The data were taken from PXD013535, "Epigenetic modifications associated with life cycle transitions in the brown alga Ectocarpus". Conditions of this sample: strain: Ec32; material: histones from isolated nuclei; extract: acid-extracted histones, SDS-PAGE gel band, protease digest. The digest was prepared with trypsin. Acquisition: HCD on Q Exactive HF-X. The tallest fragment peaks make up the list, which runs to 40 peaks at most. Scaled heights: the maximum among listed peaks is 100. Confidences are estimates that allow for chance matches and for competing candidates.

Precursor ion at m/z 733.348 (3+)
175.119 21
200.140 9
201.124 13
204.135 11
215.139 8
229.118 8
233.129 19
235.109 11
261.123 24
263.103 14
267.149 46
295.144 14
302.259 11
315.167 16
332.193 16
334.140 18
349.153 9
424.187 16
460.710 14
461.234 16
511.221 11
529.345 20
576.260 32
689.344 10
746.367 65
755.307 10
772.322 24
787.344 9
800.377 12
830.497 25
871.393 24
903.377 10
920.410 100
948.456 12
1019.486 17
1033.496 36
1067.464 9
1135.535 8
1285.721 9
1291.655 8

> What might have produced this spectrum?
FFPYYSFNVLC[Propionamide]GLDEQGK
ID confidence: 90%
Also possible: none close

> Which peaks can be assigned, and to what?
201.124 is internal LD-CO | 204.135 is y2 | 229.118 is internal LD | 233.129 is internal PY-CO | 235.109 is internal SF | 261.123 is internal PY | 267.149 is a2 | 295.144 is b2 | 315.167 is y3-NH3 | 332.193 is y3 | 349.153 is internal SFN | 424.187 is internal PYY | 460.710 is y8++ | 461.234 is y4 | 511.221 is internal PYYS | 576.260 is y5 | 689.344 is y6 | 746.367 is y7 | 787.344 is b6-H2O | 903.377 is y8-NH3 | 920.410 is y8 | 1033.496 is y9

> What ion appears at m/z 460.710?
That's y8++ at m/z 460.710, in other words the last 8 residues (CGLDEQGK), charge 2+.

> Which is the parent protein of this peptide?
Proteasome subunit beta (Esi_0347_0034, D7FYM7), residues 140 to 157.

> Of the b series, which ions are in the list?
b2.

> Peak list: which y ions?
y2, y3, y4, y5, y6, y7, y8 and y9.